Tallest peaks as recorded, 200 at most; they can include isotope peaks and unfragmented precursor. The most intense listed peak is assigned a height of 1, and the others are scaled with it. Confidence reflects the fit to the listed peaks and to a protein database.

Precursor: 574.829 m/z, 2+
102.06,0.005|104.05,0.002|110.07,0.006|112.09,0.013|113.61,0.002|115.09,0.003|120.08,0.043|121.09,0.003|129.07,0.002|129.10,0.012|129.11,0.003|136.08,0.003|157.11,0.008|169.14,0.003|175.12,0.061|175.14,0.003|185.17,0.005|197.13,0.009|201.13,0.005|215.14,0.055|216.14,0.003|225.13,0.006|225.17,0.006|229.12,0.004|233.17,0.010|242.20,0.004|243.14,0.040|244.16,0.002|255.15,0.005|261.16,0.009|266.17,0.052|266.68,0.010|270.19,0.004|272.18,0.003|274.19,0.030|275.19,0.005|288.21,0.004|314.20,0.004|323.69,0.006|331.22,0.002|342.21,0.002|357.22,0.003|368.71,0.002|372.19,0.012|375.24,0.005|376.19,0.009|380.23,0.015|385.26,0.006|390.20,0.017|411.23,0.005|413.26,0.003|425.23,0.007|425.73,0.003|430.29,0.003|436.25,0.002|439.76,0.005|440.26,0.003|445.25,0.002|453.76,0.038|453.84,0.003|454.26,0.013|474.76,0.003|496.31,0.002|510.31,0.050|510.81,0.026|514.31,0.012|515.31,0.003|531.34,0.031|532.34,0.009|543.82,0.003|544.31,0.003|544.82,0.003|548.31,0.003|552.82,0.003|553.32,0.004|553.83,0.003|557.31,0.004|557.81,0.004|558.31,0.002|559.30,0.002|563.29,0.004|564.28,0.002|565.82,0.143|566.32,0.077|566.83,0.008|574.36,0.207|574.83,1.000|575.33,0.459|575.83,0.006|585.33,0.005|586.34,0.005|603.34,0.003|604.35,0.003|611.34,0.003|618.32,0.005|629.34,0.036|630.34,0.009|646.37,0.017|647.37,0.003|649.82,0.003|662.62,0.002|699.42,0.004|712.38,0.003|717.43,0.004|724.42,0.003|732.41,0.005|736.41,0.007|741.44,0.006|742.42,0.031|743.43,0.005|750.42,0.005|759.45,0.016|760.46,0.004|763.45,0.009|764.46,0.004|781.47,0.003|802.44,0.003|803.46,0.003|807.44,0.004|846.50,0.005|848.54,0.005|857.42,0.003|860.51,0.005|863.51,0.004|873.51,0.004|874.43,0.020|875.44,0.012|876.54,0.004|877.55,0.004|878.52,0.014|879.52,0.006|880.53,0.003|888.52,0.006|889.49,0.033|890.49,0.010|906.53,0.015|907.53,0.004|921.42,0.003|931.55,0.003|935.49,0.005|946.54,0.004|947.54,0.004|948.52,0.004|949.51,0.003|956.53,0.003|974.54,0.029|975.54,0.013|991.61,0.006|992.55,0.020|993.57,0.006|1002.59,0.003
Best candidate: ELFLDTVRR (prob. 99%)
PTMs: none
Elemental formula: C51H85N15O15
Explained intensity: 80%
Backbone bonds with an ion: 8 of 8
Source protein: asparagine synthase (glutamine-hydrolyzing) (DEACI_2460, A0A8S0WZ31)
Neutral mass: 1147.643 Da
Stretches of unproven order: none
Annotated peaks: a1 = 102.06, Imm-R-NH3 = 112.09, Imm-F = 120.08, Imm-F isotope = 121.09, Imm-R = 129.11, y1-H2O = 157.11, y1 = 175.12, internal TV = 201.13, a2 = 215.14, a2 isotope = 216.14, b2-H2O = 225.13, internal LD = 229.12, internal LF-CO = 233.17, b2 = 243.14, internal LF = 261.16, y4²⁺ = 266.17, y4²⁺ isotope = 266.68, y5²⁺ = 323.69, y2 = 331.22, internal TVR = 357.22, b3-H2O = 372.19, internal FLD = 376.19, y6²⁺ = 380.23, b3 = 390.20, y3 = 430.29, y7-NH3²⁺ = 445.25, y7²⁺ = 453.76, y7²⁺ isotope = 454.26, y8²⁺ = 510.31, y8²⁺ isotope = 510.81, y4-NH3 = 514.31, y4-NH3 isotope = 515.31, y4 = 531.34, y4 isotope = 532.34, p-H2O²⁺ = 565.82, p-H2O²⁺ isotope = 566.32, p-H2O²⁺ 2nd isotope = 566.83, p²⁺ = 574.83, p²⁺ isotope = 575.33, p²⁺ 2nd isotope = 575.83, b5 = 618.32, y5-NH3 = 629.34, y5-NH3 isotope = 630.34, y5 = 646.37, y5 isotope = 647.37, y6-H2O = 741.44, y6-NH3 = 742.42, y6-NH3 isotope = 743.43, y6 = 759.45, y6 isotope = 760.46, y7-NH3 = 889.49, y7-NH3 isotope = 890.49, y7 = 906.53, y7 isotope = 907.53, a8 = 946.54, a8 isotope = 947.54, b8-H2O = 956.53, b8 = 974.54, b8 isotope = 975.54
Probable co-eluting peptide: RLPPGLELPR (2+), giving b2 = 270.19, y3 = 385.26, b7 = 763.45, b8 = 876.54, y8 = 878.52, y9 = 991.61

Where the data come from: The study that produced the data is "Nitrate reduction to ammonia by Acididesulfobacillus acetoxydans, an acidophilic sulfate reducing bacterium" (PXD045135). Taxon: Acididesulfobacillus acetoxydans. Experimental condition: strain: DSM 29876; material: cells; medium: anoxic basal medium with glycerol and yeast extract; time: mid-exponential phase; treatment: sulfate as electron acceptor (20 mM sulfate). Enzyme used for proteolysis: trypsin. Which instrument and fragmentation? Orbitrap Exploris 480 and HCD.